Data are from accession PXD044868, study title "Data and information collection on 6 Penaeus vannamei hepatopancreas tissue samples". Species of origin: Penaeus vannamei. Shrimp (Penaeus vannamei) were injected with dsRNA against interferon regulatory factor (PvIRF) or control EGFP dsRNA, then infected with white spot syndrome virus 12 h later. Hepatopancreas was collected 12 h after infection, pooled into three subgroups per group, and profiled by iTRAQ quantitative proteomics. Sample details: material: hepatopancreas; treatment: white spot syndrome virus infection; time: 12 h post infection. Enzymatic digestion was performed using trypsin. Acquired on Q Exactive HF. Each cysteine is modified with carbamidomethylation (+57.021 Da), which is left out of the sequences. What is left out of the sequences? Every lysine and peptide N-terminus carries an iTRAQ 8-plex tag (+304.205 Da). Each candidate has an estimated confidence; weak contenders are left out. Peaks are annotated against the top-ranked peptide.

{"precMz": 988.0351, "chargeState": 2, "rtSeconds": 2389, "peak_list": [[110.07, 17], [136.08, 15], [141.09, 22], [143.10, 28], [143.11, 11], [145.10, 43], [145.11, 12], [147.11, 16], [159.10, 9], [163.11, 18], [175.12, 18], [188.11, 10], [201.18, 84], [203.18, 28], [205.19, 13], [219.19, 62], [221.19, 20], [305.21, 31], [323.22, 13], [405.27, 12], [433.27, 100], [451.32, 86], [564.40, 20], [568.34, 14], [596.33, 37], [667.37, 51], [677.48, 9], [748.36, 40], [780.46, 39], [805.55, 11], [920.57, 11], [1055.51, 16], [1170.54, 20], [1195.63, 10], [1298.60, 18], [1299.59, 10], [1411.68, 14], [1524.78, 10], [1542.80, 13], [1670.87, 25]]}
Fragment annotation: 451.32 [y1 +K] | 564.40 [y2 +L] | 677.48 [y3 +L] | 805.55 [y4 +Q] | 920.57 [y5 +D] | 1195.63 [y7 +CD] | 1542.80 [y10 +YAI] | 433.27 [b1 +Q] | 596.33 [b2 +Y] | 667.37 [b3 +A] | 780.46 [b4 +I] | 1055.51 [b6 +CD] | 1170.54 [b7 +D] | 1298.60 [b8 +Q] | 1411.68 [b9 +L] | 1524.78 [b10 +L] | 405.27 [a1] | 568.34 [a2] | 136.08 [imm Y]
Interpretation: QYAICDDQLLK
How sure: confident
Mods: only the fixed ones; Chemical formula: C73[13C]14H143N21[15N]2O26S; Calculated monoisotopic mass: 1974.0706 Da; Error: -7.6 ppm; Matched intensity: 49%; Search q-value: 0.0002